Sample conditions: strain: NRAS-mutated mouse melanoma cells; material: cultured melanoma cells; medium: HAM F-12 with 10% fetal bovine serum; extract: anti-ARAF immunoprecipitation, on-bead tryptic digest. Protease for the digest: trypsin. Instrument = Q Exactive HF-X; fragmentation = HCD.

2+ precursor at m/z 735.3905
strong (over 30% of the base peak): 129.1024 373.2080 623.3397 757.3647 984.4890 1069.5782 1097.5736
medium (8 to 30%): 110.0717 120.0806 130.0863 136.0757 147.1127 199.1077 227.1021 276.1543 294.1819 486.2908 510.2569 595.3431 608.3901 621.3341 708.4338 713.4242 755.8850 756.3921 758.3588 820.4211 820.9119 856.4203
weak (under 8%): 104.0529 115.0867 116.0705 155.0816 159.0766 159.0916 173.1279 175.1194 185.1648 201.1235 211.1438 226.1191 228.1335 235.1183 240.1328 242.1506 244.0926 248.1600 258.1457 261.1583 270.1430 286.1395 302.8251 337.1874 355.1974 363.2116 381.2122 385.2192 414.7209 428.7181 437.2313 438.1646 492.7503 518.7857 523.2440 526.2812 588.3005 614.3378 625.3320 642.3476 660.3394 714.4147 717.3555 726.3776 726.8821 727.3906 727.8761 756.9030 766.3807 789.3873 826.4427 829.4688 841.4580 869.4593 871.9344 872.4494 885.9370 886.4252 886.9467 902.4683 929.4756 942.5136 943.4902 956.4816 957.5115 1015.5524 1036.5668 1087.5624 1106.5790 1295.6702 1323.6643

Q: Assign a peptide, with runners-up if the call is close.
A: LDRWADVQLPEK - 99%

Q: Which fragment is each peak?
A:
373.2080: y3
1097.5736: b9
1069.5782: a9
129.1024: y1-H2O
984.4890: b8
757.3647: b6
147.1127: y1
227.1021: int PE
130.0863: y1-NH3
486.2908: y4
276.1543: y2
713.4242: y6
856.4203: b7
199.1077: int PE-CO
621.3341: y10^2+
727.3906: p-NH3^2+ isotope
355.1974: y3-H2O
726.8821: p-NH3^2+
258.1457: y2-H2O
1323.6643: b11
492.7503: b8^2+
385.2192: b3
201.1235: a2
159.0916: imm(W)
428.7181: b7^2+
286.1395: int ADV
726.3776: p-H2O^2+
1295.6702: a11
414.7209: y7^2+
228.1335: int VQ
211.1438: int LP
242.1506: int QL

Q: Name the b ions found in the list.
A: b3, b6, b7, b8, b9 and b11.

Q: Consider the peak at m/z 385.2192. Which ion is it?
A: mz=385.2192; ion=b3; description=the first 3 residues (LDR), charge 1+

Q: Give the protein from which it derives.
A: Putative helicase MOV-10 (Mov10, P23249), residues 79 to 90.